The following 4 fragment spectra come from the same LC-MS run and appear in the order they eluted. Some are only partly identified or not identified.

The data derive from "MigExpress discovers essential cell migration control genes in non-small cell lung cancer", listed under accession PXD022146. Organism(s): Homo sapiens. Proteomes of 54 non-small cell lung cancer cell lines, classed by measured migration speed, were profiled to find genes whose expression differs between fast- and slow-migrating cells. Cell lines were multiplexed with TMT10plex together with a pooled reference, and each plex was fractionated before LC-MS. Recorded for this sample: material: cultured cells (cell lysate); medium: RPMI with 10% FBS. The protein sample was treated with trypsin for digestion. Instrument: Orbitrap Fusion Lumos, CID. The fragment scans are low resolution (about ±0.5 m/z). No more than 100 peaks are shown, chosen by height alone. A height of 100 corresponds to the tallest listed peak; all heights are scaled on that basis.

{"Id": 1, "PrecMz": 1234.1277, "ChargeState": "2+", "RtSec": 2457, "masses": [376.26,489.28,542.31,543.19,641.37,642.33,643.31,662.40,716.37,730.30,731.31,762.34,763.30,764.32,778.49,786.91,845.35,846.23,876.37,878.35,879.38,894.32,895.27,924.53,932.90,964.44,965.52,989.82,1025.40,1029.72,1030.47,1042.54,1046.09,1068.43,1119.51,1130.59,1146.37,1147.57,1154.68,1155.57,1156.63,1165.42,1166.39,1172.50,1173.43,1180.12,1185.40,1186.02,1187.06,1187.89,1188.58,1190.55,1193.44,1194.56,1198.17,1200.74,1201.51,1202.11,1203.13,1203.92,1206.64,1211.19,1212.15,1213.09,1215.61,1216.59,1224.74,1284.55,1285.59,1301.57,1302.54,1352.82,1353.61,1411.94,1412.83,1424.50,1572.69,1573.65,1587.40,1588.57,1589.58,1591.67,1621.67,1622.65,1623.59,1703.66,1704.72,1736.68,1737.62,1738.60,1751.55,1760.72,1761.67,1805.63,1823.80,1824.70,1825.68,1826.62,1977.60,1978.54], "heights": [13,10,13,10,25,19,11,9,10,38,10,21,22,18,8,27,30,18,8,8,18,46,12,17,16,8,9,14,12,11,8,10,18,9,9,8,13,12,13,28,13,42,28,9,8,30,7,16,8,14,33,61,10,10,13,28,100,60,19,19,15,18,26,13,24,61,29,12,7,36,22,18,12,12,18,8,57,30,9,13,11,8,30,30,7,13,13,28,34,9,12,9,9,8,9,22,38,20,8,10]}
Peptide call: (tmt)-LFEC(cam)DRDQMYYNLLK(tmt) picked at isotope +1, 55%; or (tmt)-LFEC(cam)DRDQ(deam)MYYNLLK(tmt), 35%
The extra dalton could be deamidation or an isotope peak.
Species: Homo sapiens
Interpreted peaks (best match):
376.26  y1
489.28  y2
716.37  y4
786.91  y10^2
876.37  b5-H2O
879.38  y5
894.32  b5
895.27  b5+i
1025.40  y6-NH3
1042.54  y6
1165.42  b7
1166.39  b7+i
1224.74  precursor-H2O^2
1284.55  y8-NH3
1285.59  y8-NH3+i
1301.57  y8
1302.54  y8+i
1424.50  b9
1572.69  y10
1573.65  y10+i
1977.60  b13
1978.54  b13+i

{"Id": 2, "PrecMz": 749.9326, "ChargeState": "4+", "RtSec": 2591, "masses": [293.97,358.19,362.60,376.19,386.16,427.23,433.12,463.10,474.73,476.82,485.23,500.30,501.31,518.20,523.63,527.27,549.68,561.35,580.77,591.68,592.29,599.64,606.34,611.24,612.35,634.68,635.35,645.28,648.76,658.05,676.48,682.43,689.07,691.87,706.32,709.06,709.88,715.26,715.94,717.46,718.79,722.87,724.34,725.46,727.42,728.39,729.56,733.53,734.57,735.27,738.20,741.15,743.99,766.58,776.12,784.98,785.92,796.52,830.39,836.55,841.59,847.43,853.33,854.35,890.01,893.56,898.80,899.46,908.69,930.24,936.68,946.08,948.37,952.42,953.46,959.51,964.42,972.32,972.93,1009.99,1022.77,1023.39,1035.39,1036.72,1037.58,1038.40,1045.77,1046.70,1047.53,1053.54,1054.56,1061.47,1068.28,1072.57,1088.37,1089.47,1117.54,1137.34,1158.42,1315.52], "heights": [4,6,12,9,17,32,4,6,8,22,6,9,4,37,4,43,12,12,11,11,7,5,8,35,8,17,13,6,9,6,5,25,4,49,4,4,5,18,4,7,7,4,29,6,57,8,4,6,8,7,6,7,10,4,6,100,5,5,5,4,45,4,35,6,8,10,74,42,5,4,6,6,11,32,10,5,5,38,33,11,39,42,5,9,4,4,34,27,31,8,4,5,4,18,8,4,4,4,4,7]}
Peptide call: unknown

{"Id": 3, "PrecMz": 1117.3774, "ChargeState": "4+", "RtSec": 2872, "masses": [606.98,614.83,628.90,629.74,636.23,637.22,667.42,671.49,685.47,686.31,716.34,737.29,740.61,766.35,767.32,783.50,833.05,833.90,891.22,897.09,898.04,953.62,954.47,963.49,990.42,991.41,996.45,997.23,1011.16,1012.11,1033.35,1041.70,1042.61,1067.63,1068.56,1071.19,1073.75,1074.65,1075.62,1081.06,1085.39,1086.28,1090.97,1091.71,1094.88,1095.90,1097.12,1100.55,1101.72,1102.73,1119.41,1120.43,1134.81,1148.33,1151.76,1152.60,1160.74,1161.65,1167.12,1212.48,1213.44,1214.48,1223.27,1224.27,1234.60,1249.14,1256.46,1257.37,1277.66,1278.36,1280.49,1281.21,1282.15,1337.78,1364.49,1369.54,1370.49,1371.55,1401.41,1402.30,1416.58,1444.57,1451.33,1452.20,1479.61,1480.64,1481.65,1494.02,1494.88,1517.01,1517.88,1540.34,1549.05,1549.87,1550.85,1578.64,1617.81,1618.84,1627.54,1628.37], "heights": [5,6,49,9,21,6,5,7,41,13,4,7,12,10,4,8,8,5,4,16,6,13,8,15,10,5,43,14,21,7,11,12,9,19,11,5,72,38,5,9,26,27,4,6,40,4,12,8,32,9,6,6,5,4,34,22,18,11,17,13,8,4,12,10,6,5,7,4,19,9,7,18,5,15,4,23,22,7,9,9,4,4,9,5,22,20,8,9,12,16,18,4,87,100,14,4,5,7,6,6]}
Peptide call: (tmt)-YQDTPGVEHIPVVQIDLSVPLK(tmt)VPGLPM(ox)SDQYVK(tmt) picked at isotope +1, 95%
Modifications: a TMT 6/10/11-plex tag on the N-terminus, a TMT 6/10/11-plex tag on K22, oxidation on M28 and a TMT 6/10/11-plex tag on K34
Formula: C196[13C]12H333N44[15N]3O58S
Theoretical neutral mass: 4464.4587 Da
Species: Homo sapiens
Interpreted peaks:
628.90  b9^2
636.23  b3
637.22  b3+i
685.47  b10^2
737.29  b4
766.35  y4
767.32  y4+i
891.22  b6
897.09  b14^2
953.62  b15^2
990.42  b7
991.41  b7+i
996.45  b23^3
1011.16  b16^2
1067.63  b17^2
1073.75  y15^2
1085.39  b26^3
1119.41  b8
1151.76  b19-H2O^2
1160.74  b19^2
1212.48  y8
1213.44  y8+i
1223.27  y18^2
1256.46  b9
1257.37  b9+i
1281.21  y19^2
1369.54  b10
1370.49  b10+i
1401.41  y21^2
1479.61  y11
1480.64  y11+i
1494.02  b23^2
1549.05  y24^2
1578.64  y12
1627.54  b26^2

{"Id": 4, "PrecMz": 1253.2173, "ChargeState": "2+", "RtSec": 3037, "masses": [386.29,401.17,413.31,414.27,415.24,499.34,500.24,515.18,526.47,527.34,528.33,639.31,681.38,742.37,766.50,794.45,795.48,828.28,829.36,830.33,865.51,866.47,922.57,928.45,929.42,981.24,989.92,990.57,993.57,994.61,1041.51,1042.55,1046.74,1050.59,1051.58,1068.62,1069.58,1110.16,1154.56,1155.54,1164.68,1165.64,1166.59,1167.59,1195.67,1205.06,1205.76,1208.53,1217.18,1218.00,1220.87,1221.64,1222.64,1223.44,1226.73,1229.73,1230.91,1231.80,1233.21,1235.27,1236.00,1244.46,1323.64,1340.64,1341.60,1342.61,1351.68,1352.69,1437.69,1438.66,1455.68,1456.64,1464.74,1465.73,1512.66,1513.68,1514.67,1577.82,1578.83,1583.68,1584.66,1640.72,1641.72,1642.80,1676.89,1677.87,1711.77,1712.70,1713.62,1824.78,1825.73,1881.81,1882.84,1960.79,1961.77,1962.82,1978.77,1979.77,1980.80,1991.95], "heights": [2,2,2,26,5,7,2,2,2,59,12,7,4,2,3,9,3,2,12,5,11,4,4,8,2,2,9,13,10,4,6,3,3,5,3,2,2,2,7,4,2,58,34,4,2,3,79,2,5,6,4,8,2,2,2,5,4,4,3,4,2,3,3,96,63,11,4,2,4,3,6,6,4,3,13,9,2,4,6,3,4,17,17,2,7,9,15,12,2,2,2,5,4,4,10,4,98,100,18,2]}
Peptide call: (tmt)-IAIPGLAGAGN(deam)SVLLVSNLNPER, 99%
Modifications: a TMT 6/10/11-plex tag on the N-terminus and deamidation on N11
Formula: C108[13C]4H190N29[15N]O34
Theoretical neutral mass: 2504.4165 Da
Species: Homo sapiens
Interpreted peaks:
386.29  a2
401.17  y3
414.27  b2
415.24  b2+i
499.34  a3
515.18  y4
527.34  b3
528.33  b3+i
681.38  b5
742.37  y6
766.50  a6
794.45  b6
795.48  b6+i
829.36  y7
830.33  y7+i
865.51  b7
866.47  b7+i
922.57  b8
928.45  y8
929.42  y8+i
989.92  y20^2
993.57  b9
994.61  b9+i
1041.51  y9
1042.55  y9+i
1050.59  b10
1051.58  b10+i
1154.56  y10
1155.54  y10+i
1165.64  b11
1166.59  b11+i
1340.64  y12
1341.60  y12+i
1351.68  b13
1352.69  b13+i
1437.69  y13-H2O
1455.68  y13
1456.64  y13+i
1464.74  b14
1465.73  b14+i
1512.66  y14
1513.68  y14+i
1577.82  b15
1583.68  y15
1584.66  y15+i
1640.72  y16
1641.72  y16+i
1676.89  b16
1677.87  b16+i
1711.77  y17
1712.70  y17+i
1978.77  y20
1979.77  y20+i